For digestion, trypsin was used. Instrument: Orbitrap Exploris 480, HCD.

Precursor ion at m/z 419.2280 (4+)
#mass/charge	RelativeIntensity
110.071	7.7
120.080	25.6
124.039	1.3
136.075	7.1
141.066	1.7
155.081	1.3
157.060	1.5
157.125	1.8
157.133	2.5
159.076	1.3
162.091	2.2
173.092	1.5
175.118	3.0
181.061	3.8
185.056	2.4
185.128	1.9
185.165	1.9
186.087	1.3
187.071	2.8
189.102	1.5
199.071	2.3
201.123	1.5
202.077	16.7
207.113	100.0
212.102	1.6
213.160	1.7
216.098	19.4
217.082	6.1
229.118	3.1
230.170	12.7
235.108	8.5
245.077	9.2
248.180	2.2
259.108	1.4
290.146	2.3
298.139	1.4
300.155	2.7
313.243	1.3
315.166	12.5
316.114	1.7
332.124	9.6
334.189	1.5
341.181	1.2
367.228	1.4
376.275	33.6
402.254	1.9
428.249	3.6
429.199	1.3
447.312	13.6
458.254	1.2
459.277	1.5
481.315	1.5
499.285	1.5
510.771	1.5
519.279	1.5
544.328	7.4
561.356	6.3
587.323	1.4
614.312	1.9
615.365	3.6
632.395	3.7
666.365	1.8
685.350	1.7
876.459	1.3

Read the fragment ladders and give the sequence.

Precursor m/z = 419.2280, charge = 4+, neutral mass = 1672.883 Da.

In the y series, reading runs from the C-terminus and begins at water plus a proton (19.018):
y1 376.275: +357.257 = K(+229.16)
y2 447.312: +71.037 = A
y3 561.356: +114.044 = N
y4 632.395: +71.039 = A
y6 876.459: +244.064 = possibly D + E
MH+ minus the last y ion: 797.43 = residues left unassigned

The b series goes from the N-terminus, and its starting value is a proton (1.007):
b2 216.098: +215.091 = possibly N + T, or Q + S
b3 315.166: +99.068 = V
b4 428.249: +113.083 = L/I
b5 499.285: +71.036 = A
b6 614.312: +115.027 = D
b7 685.350: +71.038 = A

The complement of y 876.459 lies 113.09 from b 685.350: L/I

Partial sequence: {215.091}VLADAL{244.064}ANAK[+229.1629]. Leu and Ile weigh the same, so both are written L.

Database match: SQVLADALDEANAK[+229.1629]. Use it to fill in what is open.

- SQ: calculated 215.091, observed 215.091
- DE: calculated 244.070, observed 244.064
Total: 1672.883 Da calculated, 1672.883 Da from the precursor.

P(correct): 0.99
Peak identities:
| m/z | ion |
|---|---|
| 199.071 | b2-NH3 |
| 216.098 | b2 |
| 230.170 | intact tag |
| 298.139 | b3-NH3 |
| 300.155 | internal LAD |
| 315.166 | b3 |
| 316.114 | internal DEA |
| 376.275 | y1 |
| 428.249 | b4 |
| 429.199 | internal ALDE |
| 447.312 | y2 |
| 499.285 | b5 |
| 544.328 | y3-NH3 |
| 561.356 | y3 |
| 614.312 | b6 |
| 615.365 | y4-NH3 |
| 632.395 | y4 |
| 685.350 | b7 |
| 876.459 | y6 |